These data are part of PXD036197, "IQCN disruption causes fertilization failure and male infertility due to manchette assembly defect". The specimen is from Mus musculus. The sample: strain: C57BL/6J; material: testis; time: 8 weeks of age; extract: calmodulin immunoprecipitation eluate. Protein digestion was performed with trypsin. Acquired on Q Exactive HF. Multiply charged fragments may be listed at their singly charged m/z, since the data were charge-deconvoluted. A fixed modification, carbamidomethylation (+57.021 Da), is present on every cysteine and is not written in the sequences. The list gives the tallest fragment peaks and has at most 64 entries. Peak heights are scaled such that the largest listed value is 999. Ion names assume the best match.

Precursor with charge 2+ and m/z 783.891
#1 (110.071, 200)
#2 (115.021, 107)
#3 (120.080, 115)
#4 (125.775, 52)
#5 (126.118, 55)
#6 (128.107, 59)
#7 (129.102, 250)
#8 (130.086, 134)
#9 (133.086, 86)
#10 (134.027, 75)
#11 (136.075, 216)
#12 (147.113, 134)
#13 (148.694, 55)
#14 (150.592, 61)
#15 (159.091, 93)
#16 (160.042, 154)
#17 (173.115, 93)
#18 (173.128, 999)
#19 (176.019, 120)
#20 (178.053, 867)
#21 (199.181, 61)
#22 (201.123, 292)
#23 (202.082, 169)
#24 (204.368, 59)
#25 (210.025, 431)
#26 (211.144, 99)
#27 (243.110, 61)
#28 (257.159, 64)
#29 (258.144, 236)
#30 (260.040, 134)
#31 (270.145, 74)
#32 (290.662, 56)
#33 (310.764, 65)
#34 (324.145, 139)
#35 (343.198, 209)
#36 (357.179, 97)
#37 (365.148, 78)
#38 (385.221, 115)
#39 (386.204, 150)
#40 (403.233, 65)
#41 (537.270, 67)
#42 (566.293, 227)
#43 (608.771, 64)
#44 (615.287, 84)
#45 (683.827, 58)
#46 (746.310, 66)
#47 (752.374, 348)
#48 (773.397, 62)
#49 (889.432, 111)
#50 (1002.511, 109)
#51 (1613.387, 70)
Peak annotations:
mz,ion
147.113,y1 +K
403.233,y3 +QQ
566.293,y4 +Y
752.374,y5 +W
889.432,y6 +H
1002.511,y7 +L
683.827,y10++ +SNY
201.123,b2 +SI
129.102,y1-H2O
130.086,y1-NH3
257.159,y2-H2O
258.144,y2-NH3
385.221,y3-H2O
386.204,y3-NH3
270.145,b3-H2O
173.128,a2
202.082,int(SN)
324.145,int(HW)
365.148,int(SNY)
110.071,immonium H
136.075,immonium Y
159.091,immonium W
First choice: SISNYLHWYQQK
Confidence: 99%
PTMs: none; Formula: C73H103N19O20; Calculated monoisotopic mass: 1565.7627 Da; Share of listed intensity explained: 54%; Bond coverage: 7 of 11; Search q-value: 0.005; Stretches of unproven order: S1-I2, S3-Y5